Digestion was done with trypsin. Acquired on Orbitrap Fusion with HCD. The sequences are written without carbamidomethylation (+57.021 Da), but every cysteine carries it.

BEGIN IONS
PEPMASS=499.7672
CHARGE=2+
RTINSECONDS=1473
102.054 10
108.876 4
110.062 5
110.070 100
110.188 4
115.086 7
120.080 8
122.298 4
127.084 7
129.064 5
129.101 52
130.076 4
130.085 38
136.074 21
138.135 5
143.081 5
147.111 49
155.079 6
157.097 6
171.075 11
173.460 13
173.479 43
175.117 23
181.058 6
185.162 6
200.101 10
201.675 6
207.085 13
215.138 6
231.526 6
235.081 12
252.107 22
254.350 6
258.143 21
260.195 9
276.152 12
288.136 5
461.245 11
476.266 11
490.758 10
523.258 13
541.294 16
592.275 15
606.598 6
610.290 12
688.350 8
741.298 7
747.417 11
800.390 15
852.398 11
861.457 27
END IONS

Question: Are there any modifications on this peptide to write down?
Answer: No, none.

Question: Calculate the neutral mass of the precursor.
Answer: First m/z − 1.00728, then × 2: 997.520 Da.

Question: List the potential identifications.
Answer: HNTGISLEK
Probability: 99%

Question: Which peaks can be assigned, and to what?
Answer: 110.070 (immonium H), 129.101 (y1-H2O), 147.111 (y1), 130.085 (y1-NH3), 861.457 (y8), 252.107 (b2), 258.143 (y2-H2O), 592.275 (b6-H2O), 523.258 (b5), 235.081 (b2-NH3), 610.290 (b6), 276.152 (y2), 747.417 (y7), 476.266 (y4), 490.758 (p-H2O(2+)), 102.054 (immonium E)

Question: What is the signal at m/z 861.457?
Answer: m/z 861.457 is due to y8, that is, the last 8 residues (NTGISLEK), charge 1+.

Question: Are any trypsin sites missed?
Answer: No missed cleavages.

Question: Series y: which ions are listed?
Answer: y1, y2, y4, y7 and y8.